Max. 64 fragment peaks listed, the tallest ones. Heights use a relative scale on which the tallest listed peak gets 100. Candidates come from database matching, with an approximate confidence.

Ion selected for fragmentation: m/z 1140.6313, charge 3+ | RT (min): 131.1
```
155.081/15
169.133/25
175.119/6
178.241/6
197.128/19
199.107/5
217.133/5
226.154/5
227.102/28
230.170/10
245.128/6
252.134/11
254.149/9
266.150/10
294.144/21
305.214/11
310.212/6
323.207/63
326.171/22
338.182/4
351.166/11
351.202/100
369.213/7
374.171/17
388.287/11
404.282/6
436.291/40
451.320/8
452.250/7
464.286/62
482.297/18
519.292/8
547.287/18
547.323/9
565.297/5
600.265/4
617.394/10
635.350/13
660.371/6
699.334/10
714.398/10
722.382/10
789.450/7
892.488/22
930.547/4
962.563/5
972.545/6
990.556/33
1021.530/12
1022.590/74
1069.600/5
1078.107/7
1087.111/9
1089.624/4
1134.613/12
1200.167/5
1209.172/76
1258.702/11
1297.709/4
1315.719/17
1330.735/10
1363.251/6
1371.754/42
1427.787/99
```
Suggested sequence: [Acetyl]-ATPGPVIPEVPFEPSK[TMTpro]PPVIEGLSPTVYR
Estimated confidence: 99%
Error: +0.2 ppm; Share of listed intensity explained: 77%; Cleavages seen: 16 of 28; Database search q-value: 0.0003
Fragment ions:
int PGPV: 351.20
y13: 1427.79
y19²⁺: 1209.17
y16²⁺: 1022.59
int PGPVI: 464.29
y22²⁺: 1371.75
int PFEPSK[TMTpro]: 990.56
int PE: 227.10
int PV-CO: 169.13
int PEV: 326.17
y8: 892.49
b3-H2O: 294.14
int PV: 197.13
b6-H2O: 547.29
int PFE: 374.17
int PG: 155.08
y5: 635.35
y9: 1021.53
y10: 1134.61
y20²⁺: 1258.70
int PGP: 252.13
b4-H2O: 351.17
whole tag: 305.21
y12: 1330.74
int PSK[TMTpro]: 617.39
int PEVPFE: 699.33
y6: 722.38
y13²⁺: 714.40
int GPV: 254.15
y17²⁺: 1087.11
y17-H2O²⁺: 1078.11
int PVI: 310.21
b7-H2O: 660.37
int PF: 245.13
y22-NH3²⁺: 1363.25
y1: 175.12
int TP: 199.11
b6: 565.30
int PF-CO: 217.13
y14²⁺: 930.55
y2: 338.18

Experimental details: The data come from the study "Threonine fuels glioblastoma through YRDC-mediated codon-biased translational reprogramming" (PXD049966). Source organism: Homo sapiens. Conditions of this sample: strain: GSC456; material: glioblastoma stem cells; health: glioblastoma; fraction: 04. Enzyme used for proteolysis: trypsin. Spectra from Orbitrap Fusion Lumos, fragmentation method HCD.